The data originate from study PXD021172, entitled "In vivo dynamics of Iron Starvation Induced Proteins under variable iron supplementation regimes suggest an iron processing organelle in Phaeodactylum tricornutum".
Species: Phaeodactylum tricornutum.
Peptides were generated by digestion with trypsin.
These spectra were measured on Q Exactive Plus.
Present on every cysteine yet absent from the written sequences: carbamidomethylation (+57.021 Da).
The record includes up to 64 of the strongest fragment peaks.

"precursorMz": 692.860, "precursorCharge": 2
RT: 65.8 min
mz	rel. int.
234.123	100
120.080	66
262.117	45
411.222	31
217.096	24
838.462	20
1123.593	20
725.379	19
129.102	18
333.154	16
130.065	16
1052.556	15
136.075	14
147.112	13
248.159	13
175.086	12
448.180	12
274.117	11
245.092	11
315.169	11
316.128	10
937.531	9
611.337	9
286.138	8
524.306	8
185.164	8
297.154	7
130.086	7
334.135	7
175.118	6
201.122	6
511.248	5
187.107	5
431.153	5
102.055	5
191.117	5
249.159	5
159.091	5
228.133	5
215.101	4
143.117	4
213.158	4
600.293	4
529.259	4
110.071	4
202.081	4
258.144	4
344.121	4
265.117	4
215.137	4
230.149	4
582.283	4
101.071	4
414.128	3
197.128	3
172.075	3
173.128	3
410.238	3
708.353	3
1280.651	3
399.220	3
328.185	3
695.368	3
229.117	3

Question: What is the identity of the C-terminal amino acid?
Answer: K (lysine).

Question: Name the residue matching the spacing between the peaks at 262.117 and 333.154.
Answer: Between the peaks lies a gap of 71.037, matching alanine (A), for which the residue mass is 71.037.

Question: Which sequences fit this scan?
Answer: NFADVINSIYTK 0.99

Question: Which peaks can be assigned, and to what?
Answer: {"y1": 147.112, "y2": 248.159, "y3": 411.222, "y4": 524.306, "y5": 611.337, "y6": 725.379, "y7": 838.462, "y8": 937.531, "y9": 1052.556, "y10": 1123.593, "b2": 262.117, "b3": 333.154, "b4": 448.180, "y1-H2O": 129.102, "y1-NH3": 130.086, "y2-H2O": 230.149, "y6-NH3": 708.353, "b2-NH3": 245.092, "b3-NH3": 316.128, "b4-NH3": 431.153, "a2": 234.123, "internal-SI-CO": 173.128, "internal-VI-CO": 185.164, "internal-DV-CO": 187.107, "internal-SI": 201.122, "internal-NS": 202.081, "internal-VI": 213.158, "internal-DV": 215.101, "internal-IN": 228.133, "internal-YT": 265.117, "internal-ADV": 286.138, "internal-DVI": 328.185, "internal-FAD": 334.135, "internal-ADVI": 399.220, "imm. F": 120.080, "imm. Y": 136.075}

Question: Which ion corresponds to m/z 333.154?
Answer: m/z 333.154: b3, the first 3 residues (NFA), charge 1+.